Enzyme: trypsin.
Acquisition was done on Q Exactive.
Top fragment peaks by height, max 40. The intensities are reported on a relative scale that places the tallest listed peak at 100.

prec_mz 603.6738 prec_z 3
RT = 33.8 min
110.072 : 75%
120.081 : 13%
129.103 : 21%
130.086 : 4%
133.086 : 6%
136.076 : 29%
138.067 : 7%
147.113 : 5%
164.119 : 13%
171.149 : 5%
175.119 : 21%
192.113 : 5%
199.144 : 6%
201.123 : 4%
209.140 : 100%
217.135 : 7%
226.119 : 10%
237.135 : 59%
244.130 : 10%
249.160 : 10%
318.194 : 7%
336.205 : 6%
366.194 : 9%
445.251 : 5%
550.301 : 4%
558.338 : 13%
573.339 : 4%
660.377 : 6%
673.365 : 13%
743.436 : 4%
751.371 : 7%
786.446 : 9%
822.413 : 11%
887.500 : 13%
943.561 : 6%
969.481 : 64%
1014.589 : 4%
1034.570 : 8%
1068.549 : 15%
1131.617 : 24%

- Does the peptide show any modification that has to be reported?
  Modifications to report: none.

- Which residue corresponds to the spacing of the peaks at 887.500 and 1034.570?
  The observed gap, 147.070, agrees with the residue mass of phenylalanine (F), 147.068.

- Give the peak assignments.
  y1 +R 175.119
y4 +AQA 445.251
y5 +L 558.338
y6 +D 673.365
y7 +L 786.446
y8 +T 887.500
y9 +F 1034.570
y10 +P 1131.617
b2 +HV 237.135
b3 +V 336.205
b5 +VD 550.301
b3-H2O 318.194
b6-H2O 660.377
a2 209.140
int. VV-CO 171.149
int. VV 199.144
int. DK 244.130
imm(H) 110.072
imm(F) 120.081

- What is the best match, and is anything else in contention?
  HVVVDKPFTLDLAQAR
Estimated confidence: very high, 99%
Probable second peptide in the scan: HVFASLFNDR (2+), giving y6 751.371, y7 822.413, y8 969.481, y9 1068.549